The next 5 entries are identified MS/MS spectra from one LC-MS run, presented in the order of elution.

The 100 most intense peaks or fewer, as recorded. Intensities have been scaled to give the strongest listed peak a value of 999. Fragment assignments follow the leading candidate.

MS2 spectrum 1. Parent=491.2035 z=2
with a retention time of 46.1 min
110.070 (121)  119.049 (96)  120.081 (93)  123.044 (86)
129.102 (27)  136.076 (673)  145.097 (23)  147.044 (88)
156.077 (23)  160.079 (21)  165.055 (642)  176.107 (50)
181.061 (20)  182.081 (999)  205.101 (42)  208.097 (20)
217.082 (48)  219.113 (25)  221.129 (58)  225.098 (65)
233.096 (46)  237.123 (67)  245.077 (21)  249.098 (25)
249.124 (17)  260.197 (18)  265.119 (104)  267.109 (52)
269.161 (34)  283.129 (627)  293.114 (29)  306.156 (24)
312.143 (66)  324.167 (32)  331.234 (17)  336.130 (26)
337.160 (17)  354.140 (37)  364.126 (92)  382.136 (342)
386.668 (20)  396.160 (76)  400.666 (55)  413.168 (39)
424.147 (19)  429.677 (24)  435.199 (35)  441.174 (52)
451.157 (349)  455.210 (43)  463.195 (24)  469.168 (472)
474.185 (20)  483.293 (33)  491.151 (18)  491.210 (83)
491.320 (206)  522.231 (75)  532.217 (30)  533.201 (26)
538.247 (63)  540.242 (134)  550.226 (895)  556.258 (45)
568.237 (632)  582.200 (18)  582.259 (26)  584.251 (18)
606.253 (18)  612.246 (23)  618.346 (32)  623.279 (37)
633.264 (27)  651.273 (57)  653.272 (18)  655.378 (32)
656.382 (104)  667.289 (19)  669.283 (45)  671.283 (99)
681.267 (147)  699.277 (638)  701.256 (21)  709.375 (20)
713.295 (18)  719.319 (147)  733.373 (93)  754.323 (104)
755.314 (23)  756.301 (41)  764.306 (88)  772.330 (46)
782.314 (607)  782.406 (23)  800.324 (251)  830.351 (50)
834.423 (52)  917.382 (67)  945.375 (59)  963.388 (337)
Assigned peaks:
| m/z | ion |
|---|---|
| 182.081 | y1 +Y |
| 283.129 | y2 +T |
| 245.077 | b2 +DE |
| 382.136 | b3 +H |
| 469.168 | b4 +S |
| 568.237 | b5 +V |
| 699.277 | b6 +M |
| 800.324 | b7 +T |
| 400.666 | b7++ |
| 265.119 | y2-H2O |
| 396.160 | y3-H2O |
| 582.259 | y5-H2O |
| 719.319 | y6-H2O |
| 364.126 | b3-H2O |
| 451.157 | b4-H2O |
| 550.226 | b5-H2O |
| 681.267 | b6-H2O |
| 782.314 | b7-H2O |
| 217.082 | a2 |
| 354.140 | a3 |
| 441.174 | a4 |
| 540.242 | a5 |
| 671.283 | a6 |
| 772.330 | a7 |
| 205.101 | internal MT-CO |
| 225.098 | internal HS |
| 233.096 | internal MT |
| 249.098 | internal EH-H2O |
| 267.109 | internal EH |
| 306.156 | internal HSV-H2O |
| 324.167 | internal HSV |
| 455.210 | internal HSVM |
| 110.070 | H immonium |
| 136.076 | Y immonium |
First choice: DEHSVMTY
Reliability: 99%
Competing matches: none
Modifications: none | Explained intensity: 68% | Cleavages seen: 6 of 7

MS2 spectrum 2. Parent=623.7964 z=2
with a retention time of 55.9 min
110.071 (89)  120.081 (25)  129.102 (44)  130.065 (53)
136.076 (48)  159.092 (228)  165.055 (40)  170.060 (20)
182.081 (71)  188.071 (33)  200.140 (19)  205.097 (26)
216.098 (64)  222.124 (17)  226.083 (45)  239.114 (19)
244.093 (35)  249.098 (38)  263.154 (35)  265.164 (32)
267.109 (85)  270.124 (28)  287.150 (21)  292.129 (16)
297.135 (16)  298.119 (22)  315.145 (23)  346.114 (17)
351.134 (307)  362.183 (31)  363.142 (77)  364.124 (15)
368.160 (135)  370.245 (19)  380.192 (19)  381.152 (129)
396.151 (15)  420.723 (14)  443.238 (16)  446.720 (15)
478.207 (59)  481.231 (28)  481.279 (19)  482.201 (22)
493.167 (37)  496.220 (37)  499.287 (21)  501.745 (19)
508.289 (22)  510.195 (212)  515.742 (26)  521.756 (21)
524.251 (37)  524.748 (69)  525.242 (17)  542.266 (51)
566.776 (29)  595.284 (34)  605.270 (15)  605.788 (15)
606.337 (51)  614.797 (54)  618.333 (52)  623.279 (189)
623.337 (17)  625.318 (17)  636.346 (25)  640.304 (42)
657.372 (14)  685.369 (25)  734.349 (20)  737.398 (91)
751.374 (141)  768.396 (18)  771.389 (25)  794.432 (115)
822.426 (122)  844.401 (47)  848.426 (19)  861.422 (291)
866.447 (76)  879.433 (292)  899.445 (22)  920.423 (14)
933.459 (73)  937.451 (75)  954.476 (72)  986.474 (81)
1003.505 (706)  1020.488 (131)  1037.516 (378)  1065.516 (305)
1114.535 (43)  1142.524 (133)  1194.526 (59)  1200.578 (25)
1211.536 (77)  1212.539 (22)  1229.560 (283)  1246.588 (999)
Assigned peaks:
| m/z | ion |
|---|---|
| 182.081 | y1 +Y |
| 368.160 | y2 +W |
| 496.220 | y3 +Q |
| 737.398 | y5 +LK |
| 866.447 | y6 +E |
| 1003.505 | y7 +H |
| 566.776 | y8++ +E |
| 244.093 | b2 +NE |
| 381.152 | b3 +H |
| 510.195 | b4 +E |
| 751.374 | b6 +LK |
| 879.433 | b7 +Q |
| 1065.516 | b8 +W |
| 478.207 | y3-H2O |
| 848.426 | y6-H2O |
| 986.474 | y7-NH3 |
| 1114.535 | y8-H2O |
| 226.083 | b2-H2O |
| 363.142 | b3-H2O |
| 364.124 | b3-NH3 |
| 493.167 | b4-NH3 |
| 605.270 | b5-H2O |
| 734.349 | b6-NH3 |
| 861.422 | b7-H2O |
| 524.251 | b8-H2O++ |
| 524.748 | b8-NH3++ |
| 216.098 | a2 |
| 482.201 | a4 |
| 1037.516 | a8 |
| 614.797 | prec-H2O++ |
| 1246.588 | prec |
| 239.114 | internal EH-CO |
| 249.098 | internal EH-H2O |
| 267.109 | internal EH |
| 287.150 | internal QW-CO |
| 315.145 | internal QW |
| 362.183 | internal HEL-H2O |
| 370.245 | internal LKQ |
| 380.192 | internal HEL |
| 396.151 | internal EHE |
| 443.238 | internal KQW |
| 499.287 | internal ELKQ |
| 508.289 | internal HELK |
| 110.071 | H immonium |
| 136.076 | Y immonium |
| 159.092 | W immonium |
First choice: NEHELKQWY
Reliability: 99%
Competing matches: none
Modifications: none | Explained intensity: 66% | Cleavages seen: 7 of 8

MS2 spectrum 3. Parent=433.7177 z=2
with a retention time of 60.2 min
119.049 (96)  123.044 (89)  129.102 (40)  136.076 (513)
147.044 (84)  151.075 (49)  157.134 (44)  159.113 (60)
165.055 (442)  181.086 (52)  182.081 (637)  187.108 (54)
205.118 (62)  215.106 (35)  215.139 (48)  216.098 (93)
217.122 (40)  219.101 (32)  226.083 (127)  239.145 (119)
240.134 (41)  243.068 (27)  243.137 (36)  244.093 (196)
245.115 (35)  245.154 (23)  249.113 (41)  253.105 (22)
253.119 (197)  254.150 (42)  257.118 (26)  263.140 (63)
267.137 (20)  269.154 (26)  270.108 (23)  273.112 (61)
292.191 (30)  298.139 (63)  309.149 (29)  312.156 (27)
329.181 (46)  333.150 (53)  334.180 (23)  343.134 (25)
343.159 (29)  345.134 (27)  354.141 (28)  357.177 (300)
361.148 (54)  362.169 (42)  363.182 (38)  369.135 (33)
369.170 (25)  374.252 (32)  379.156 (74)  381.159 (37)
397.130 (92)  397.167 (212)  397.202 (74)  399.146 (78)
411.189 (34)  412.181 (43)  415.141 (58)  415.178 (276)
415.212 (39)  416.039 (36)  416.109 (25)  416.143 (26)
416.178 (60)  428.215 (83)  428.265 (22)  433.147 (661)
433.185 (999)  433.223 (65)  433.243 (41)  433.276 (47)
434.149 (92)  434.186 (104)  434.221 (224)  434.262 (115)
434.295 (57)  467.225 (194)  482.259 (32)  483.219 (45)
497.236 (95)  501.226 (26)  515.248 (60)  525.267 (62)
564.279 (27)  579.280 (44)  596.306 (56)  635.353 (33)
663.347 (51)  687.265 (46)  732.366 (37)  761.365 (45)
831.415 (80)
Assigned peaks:
| m/z | ion |
|---|---|
| 182.081 | y1 +Y |
| 253.119 | y2 +A |
| 244.093 | b2 +NE |
| 357.177 | b3 +I |
| 428.215 | b4 +A |
| 515.248 | b5 +S |
| 226.083 | b2-H2O |
| 411.189 | b4-NH3 |
| 497.236 | b5-H2O |
| 596.306 | b6-H2O |
| 216.098 | a2 |
| 329.181 | a3 |
| 136.076 | Y immonium |
First choice: NEIASVAY
Reliability: 95%
Competing matches: none
Modifications: none | Explained intensity: 27% | Cleavages seen: 6 of 7

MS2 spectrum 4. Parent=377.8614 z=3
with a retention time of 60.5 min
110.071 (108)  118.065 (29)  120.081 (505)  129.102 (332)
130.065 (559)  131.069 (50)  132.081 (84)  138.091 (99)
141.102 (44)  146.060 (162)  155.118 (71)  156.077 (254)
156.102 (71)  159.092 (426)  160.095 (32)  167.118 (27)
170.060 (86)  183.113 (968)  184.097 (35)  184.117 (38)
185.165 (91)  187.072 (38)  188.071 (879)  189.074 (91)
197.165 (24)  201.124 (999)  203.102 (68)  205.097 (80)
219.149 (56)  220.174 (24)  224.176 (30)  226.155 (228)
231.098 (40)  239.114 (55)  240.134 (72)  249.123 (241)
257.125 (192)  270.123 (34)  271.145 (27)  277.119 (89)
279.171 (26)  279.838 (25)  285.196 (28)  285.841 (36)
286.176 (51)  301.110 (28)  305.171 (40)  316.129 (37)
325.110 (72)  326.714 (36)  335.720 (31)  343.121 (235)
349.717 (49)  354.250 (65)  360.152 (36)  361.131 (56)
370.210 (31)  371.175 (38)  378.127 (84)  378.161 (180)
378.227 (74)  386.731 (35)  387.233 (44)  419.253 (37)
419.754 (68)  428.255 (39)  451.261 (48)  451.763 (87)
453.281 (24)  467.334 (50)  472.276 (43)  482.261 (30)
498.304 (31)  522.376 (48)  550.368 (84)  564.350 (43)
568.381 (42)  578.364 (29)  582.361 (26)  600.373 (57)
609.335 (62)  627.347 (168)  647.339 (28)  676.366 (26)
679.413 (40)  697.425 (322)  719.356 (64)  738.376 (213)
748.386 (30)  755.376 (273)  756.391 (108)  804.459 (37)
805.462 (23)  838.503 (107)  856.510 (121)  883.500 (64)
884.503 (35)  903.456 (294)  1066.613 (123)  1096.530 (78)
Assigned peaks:
| m/z | ion |
|---|---|
| 156.077 | y1 +H |
| 257.125 | y2 +T |
| 370.210 | y3 +I |
| 498.304 | y4 +K |
| 627.347 | y5 +E |
| 756.391 | y6 +E |
| 903.456 | y7 +F |
| 239.114 | y2-H2O |
| 609.335 | y5-H2O |
| 305.171 | y5-H2O++ |
| 738.376 | y6-H2O |
| 201.124 | a2 |
| 472.276 | internal EKIT |
| 110.071 | H immonium |
| 120.081 | F immonium |
First choice: DLFEEKITH
Reliability: 99%
Competing matches: none
Modifications: none | Explained intensity: 27% | Cleavages seen: 7 of 8

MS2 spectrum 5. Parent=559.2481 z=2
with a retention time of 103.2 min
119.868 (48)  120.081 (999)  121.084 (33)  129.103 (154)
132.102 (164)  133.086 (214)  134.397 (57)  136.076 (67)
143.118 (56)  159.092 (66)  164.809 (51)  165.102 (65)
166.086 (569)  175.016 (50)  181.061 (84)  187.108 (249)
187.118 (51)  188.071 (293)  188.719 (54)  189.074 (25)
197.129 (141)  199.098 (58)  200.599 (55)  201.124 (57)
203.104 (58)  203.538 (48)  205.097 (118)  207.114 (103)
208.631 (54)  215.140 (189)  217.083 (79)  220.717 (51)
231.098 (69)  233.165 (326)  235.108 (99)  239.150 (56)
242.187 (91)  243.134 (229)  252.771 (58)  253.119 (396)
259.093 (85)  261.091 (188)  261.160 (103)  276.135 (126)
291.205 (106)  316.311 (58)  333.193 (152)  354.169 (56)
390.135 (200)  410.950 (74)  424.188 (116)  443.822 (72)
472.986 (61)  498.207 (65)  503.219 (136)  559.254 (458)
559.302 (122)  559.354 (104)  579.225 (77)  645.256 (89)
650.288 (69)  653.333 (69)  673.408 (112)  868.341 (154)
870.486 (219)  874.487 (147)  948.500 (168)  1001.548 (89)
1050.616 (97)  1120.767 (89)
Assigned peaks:
| m/z | ion |
|---|---|
| 166.086 | y1 +F |
| 253.119 | y2 +S |
| 261.091 | b2 +ME |
| 390.135 | b3 +E |
| 503.219 | b4 +L |
| 650.288 | b5 +F |
| 235.108 | y2-H2O |
| 120.081 | F immonium |
| 121.084 | F immonium iso1 |
First choice: MEELFQSSF
Reliability: 99%
Competing matches: none
Modifications: none | Explained intensity: 29% | Cleavages seen: 6 of 8

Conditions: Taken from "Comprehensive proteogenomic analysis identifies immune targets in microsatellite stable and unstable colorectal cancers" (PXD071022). Sample origin: Homo sapiens. The sample: material: primary tumor tissue (large intestine); clinical group: colorectal adenocarcinoma; extract: HLA class I peptides (W6/32 immunoprecipitation). No protease was added before measurement. MS used: Orbitrap Ascend.